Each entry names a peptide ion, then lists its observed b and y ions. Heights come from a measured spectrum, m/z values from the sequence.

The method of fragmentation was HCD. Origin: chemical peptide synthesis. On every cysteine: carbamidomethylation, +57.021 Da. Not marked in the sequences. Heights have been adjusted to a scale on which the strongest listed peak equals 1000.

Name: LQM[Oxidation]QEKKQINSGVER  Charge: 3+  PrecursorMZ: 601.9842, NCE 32
175.119; 127 = y1+ / 242.150; 463 = b2+ /
304.162; 32 = y2+ / 389.185; 58 = b3+ /
403.230; 24 = y3+ / 451.738; 74 = y8++ /
451.742; 74 = b7++ / 460.251; 188 = y4+ /
515.786; 211 = y9++ / 517.244; 26 = b4+ /
547.283; 319 = y5+ / 572.313; 109 = b9++ /
579.833; 167 = y10++ / 629.335; 23 = b10++ /
644.354; 72 = y11++ / 646.286; 37 = b5+ /
661.326; 675 = y6+ / 701.361; 23 = b12++ /
708.384; 170 = y12++ / 750.896; 138 = b13++ /
774.410; 339 = y7+ / 781.901; 1000 = y13++ /
845.931; 86 = y14++ / 902.469; 279 = y8+ /
902.476; 279 = b7+ / 1030.564; 106 = y9+ /
1158.659; 38 = y10+ / 1287.702; 22 = y11+

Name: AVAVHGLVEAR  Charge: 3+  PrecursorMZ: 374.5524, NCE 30
171.113; 159 = b2+ / 175.119; 99 = y1+ /
242.150; 4 = b3+ / 246.156; 141 = y2+ /
341.218; 4 = b4+ / 375.199; 84 = y3+ /
391.219; 1000 = y7++ / 440.754; 57 = y8++ /
474.267; 137 = y4+ / 474.269; 137 = b10++ /
476.272; 114 = y9++ / 478.277; 24 = b5+ /
525.806; 28 = y10++ / 535.299; 4 = b6+ /
587.351; 159 = y5+ / 644.373; 821 = y6+ /
648.383; 4 = b7+ / 781.432; 199 = y7+ /
880.500; 12 = y8+

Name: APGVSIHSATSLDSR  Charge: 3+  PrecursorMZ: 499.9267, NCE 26
169.097; 248 = b2+ / 175.119; 27 = y1+ /
226.119; 68 = b3+ / 245.635; 5 = y4++ /
262.151; 670 = y2+ / 289.151; 3 = y5++ /
325.187; 60 = b4+ / 331.685; 63 = b7++ /
375.201; 124 = b8++ / 377.178; 61 = y3+ /
410.719; 47 = b9++ / 412.219; 8 = b5+ /
418.709; 7 = y8++ / 461.243; 39 = b10++ /
487.239; 217 = y9++ / 490.262; 63 = y4+ /
504.759; 14 = b11++ / 525.303; 23 = b6+ /
543.781; 44 = y10++ / 561.301; 5 = b12++ /
577.294; 121 = y5+ / 587.297; 247 = y11++ /
618.815; 60 = b13++ / 636.831; 86 = y12++ /
662.362; 16 = b7+ / 665.341; 1000 = y13++ /
678.342; 164 = y6+ / 713.868; 247 = y14++ /
749.379; 93 = y7+ / 749.394; 93 = b8+ /
820.431; 7 = b9+ / 836.411; 172 = y8+ /
921.479; 4 = b10+ / 973.470; 55 = y9+ /
1008.511; 3 = b11+ / 1086.554; 4 = y10+ /
1173.586; 6 = y11+

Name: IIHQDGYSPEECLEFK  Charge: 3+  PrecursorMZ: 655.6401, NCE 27
147.113; 51 = y1+ / 227.175; 7 = b2+ /
294.181; 119 = y2+ / 332.674; 7 = b6++ /
348.673; 8 = y5++ / 364.234; 41 = b3+ /
413.194; 10 = y6++ / 414.206; 12 = b7++ /
423.224; 34 = y3+ / 457.722; 76 = b8++ /
492.293; 26 = b4+ / 506.248; 16 = b9++ /
526.242; 1000 = y8++ / 536.308; 40 = y4+ /
569.758; 154 = y9++ / 570.770; 35 = b10++ /
607.320; 41 = b5+ / 635.291; 15 = b11++ /
664.341; 88 = b6+ / 696.339; 104 = y5+ /
715.306; 25 = b12++ / 801.343; 28 = y13++ /
825.381; 194 = y6+ / 827.405; 284 = b7+ /
836.370; 6 = b14++ / 869.872; 16 = y14++ /
914.437; 278 = b8+ / 954.424; 143 = y7+ /
1051.476; 406 = y8+ / 1138.509; 45 = y9+ /
1140.532; 24 = b10+ / 1269.575; 6 = b11+

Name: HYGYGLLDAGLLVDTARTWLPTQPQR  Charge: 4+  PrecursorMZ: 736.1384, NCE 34
175.119; 311 = y1+ / 301.130; 130 = b2+ /
303.178; 70 = y2+ / 315.172; 90 = y5++ /
363.698; 246 = y6++ / 400.230; 203 = y3+ /
460.219; 112 = b8++ / 495.738; 139 = b9++ /
524.248; 100 = b10++ / 528.289; 152 = y4+ /
578.236; 109 = b5+ / 691.320; 571 = b6+ /
726.389; 807 = y6+ / 727.897; 584 = y12++ /
785.410; 616 = y13++ / 804.404; 177 = b7+ /
830.422; 129 = b16++ / 834.944; 1000 = y14++ /
839.473; 105 = y7+ / 891.487; 752 = y15++ /
919.431; 257 = b8+ / 948.029; 145 = y16++ /
976.539; 349 = y17++ / 1012.058; 124 = y18++ /
1047.489; 592 = b10+ / 1069.571; 121 = y19++ /
1160.573; 277 = b11+

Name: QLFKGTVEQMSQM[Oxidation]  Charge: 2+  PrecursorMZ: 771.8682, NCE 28
166.053; 1000 = y1+ / 242.150; 205 = b2+ /
294.112; 501 = y2+ / 381.144; 579 = y3+ /
389.218; 152 = b3+ / 452.250; 22 = b8++ /
512.184; 224 = y4+ / 516.280; 108 = b9++ /
517.313; 24 = b4+ / 574.335; 30 = b5+ /
581.800; 43 = b10++ / 625.316; 86 = b11++ /
640.243; 95 = y5+ / 675.382; 65 = b6+ /
769.286; 48 = y6+ / 903.493; 150 = b8+ /
1031.552; 163 = b9+ / 1154.518; 48 = y10+ /
1162.593; 136 = b10+ / 1249.625; 100 = b11+ /
1301.586; 90 = y11+